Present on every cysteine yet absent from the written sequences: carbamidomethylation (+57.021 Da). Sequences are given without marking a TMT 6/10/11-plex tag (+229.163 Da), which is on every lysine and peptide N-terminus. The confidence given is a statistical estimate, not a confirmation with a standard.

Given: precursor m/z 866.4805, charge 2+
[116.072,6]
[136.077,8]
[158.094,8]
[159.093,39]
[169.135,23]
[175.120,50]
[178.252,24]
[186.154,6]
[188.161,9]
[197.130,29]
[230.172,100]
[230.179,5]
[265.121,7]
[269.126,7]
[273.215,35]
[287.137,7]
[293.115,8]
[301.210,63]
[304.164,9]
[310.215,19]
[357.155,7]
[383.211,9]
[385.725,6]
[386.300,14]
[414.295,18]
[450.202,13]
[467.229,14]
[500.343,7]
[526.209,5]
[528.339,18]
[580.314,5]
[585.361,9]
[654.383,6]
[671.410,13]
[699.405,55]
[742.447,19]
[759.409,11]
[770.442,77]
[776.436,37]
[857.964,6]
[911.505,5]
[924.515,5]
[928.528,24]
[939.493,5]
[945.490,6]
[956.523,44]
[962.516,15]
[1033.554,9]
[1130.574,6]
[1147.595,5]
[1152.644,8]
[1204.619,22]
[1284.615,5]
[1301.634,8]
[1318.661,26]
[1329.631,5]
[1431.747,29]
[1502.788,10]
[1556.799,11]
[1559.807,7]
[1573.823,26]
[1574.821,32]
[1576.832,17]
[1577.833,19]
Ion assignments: y1 = 175.120; y2 = 304.164; y3 = 467.229; y4 = 580.314; y6 = 776.436; y7 = 962.516; y8 = 1033.554; y9 = 1147.595; y10 = 1204.619; y11 = 1318.661; y12 = 1431.747; b1 = 301.210; b2 = 414.295; b3 = 528.339; b4 = 585.361; b5 = 699.405; b6 = 770.442; b7 = 956.523; b9 = 1152.644; y1-NH3 = 158.094; y2-NH3 = 287.137; y3-NH3 = 450.202; y6-NH3 = 759.409; y7-NH3 = 945.490; y9-NH3 = 1130.574; y11-NH3 = 1301.634; b7-NH3 = 939.493; a1 = 273.215; a2 = 386.300; a3 = 500.343; a5 = 671.410; a6 = 742.447; a7 = 928.528; precursor-NH3^2 = 857.964; internal PV-CO = 169.135; internal PV = 197.130; internal YE-CO = 265.121; internal YE = 293.115; internal PVI = 310.215; internal NGNA = 357.155; internal WPV = 383.211; imm. Y = 136.077; imm. W = 159.093; intact tag = 230.172
ID: ALNGNAWPVIYER 99%
Mods: only the fixed ones | Theoretical neutral mass: 1730.9307 Da | Intensity explained: 81% | Bonds covered: 11 of 12 | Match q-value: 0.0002 | Protein: Bifunctional NAD(P)H-hydrate repair enzyme (nnrD, B8G279) | Order taken from the database: P8-V9

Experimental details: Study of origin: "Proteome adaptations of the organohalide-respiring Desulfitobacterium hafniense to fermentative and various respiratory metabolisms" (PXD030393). Species sampled: Desulfitobacterium hafniense DCB-2. Sample details: strain: DCB-2; material: cells; extract: OFF-Gel peptide fraction; fraction: 07. The protease here was trypsin. Spectra were recorded on Orbitrap Fusion Lumos using HCD fragmentation.